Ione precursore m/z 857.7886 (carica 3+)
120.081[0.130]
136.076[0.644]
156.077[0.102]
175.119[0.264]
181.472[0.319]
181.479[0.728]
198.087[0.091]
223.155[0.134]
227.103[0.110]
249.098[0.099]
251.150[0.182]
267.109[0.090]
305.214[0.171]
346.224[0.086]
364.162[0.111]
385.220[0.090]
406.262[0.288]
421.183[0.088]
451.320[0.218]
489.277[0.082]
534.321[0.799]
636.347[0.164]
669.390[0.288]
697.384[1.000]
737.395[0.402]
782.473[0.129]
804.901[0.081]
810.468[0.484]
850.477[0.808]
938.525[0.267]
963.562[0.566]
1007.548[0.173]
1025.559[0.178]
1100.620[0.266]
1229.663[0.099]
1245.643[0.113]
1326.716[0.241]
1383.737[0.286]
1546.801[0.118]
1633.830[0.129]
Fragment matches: 697.384 = b3, 850.477 = y7, 534.321 = b2, 136.076 = imm(Y), 963.562 = y8, 810.468 = b4, 737.395 = y6, 669.390 = a3, 406.262 = b1, 1383.737 = y12, 938.525 = b5, 1100.620 = y9, 175.119 = y1, 1326.716 = y11, 251.150 = internal-HL, 1025.559 = b6, 1007.548 = b6-18, 305.214 = cleaved tag, 636.347 = y5, 223.155 = internal-HL-28, 120.081 = imm(F), 782.473 = a4, 1633.830 = y14, 1546.801 = y13, 1245.643 = b8, 364.162 = internal-PEH, 227.103 = internal-PE, 249.098 = internal-EH-18, 1229.663 = y10, 267.109 = internal-EH, 385.220 = y3-17, 421.183 = internal-GPEH, 489.277 = y4, 804.901 = b11^2
Matches:
- (tmtpro)-TQYLQSYGPEHLLTFSNLR [very strong]
Modified residues: a TMTpro tag on the N-terminus | Formula: C111[13C]7H180N28[15N]2O34 | Matched intensity: 85% | Backbone bonds with an ion: 16 of 18

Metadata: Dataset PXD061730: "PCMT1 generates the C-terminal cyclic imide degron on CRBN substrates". Species in the dataset: Homo sapiens and Mus musculus. The study tests whether the enzyme PCMT1 forms the C-terminal cyclic imide degron recognised by cereblon (CRBN), and how PCMT1 and CRBN regulate substrates such as GLUL and PPA1. The deposited runs are high-pH fractions of one TMT-multiplexed proteome of hippocampus from wild-type and Crbn knockout mice, with 4 mice per genotype. The proteins were cleaved with trypsin. MS/MS on Orbitrap Eclipse, fragmentation by HCD.